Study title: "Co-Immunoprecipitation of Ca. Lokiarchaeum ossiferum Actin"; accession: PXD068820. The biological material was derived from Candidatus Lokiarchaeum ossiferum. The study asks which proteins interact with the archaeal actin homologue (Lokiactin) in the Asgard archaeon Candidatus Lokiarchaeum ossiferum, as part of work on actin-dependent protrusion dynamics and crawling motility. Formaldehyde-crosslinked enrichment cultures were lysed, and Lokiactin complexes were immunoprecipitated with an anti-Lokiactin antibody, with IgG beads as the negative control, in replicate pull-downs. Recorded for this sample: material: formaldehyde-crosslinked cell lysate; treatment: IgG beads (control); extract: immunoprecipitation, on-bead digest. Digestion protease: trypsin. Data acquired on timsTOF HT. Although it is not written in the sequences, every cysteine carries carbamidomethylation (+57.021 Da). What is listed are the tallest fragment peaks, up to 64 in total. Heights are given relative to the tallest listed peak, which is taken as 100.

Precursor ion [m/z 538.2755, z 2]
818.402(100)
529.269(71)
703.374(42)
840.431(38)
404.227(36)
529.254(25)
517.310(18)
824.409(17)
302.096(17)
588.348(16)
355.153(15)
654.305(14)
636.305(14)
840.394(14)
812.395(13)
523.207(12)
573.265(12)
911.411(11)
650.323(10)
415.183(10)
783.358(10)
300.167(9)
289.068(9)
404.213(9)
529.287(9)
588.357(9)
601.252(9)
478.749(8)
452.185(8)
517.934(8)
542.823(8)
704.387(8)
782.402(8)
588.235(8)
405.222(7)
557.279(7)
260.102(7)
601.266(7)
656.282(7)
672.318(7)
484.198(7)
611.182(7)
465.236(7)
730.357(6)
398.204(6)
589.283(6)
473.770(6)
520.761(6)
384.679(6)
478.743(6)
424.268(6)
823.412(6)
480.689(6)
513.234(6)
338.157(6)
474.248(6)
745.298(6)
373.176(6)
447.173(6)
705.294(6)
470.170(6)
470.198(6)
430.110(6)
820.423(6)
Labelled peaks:
* 404.23 = y3 +WAK
* 517.31 = y4 +L
* 588.35 = y5 +A
* 703.37 = y6 +D
* 818.40 = y7 +D
* 672.32 = b6
* 465.24 = y8-NH3++
* 654.31 = b6-H2O
* 840.39 = b7-H2O
* 529.27 = prec-H2O++
* 300.17 = int LW
* 302.10 = int DDA
* 415.18 = int DDAL
Interpretation: EKDDALWAK (prob. 0.99)
Elemental formula: C48H74N12O16; Share of listed intensity explained: 44%; Bond coverage: 5 of 8; From protein: Chromosome partition protein Smc (NEF87_002809, A0ABY6HSN6); Organism: Candidatus Lokiarchaeum; Order taken from the database: E1-K2, W7-K9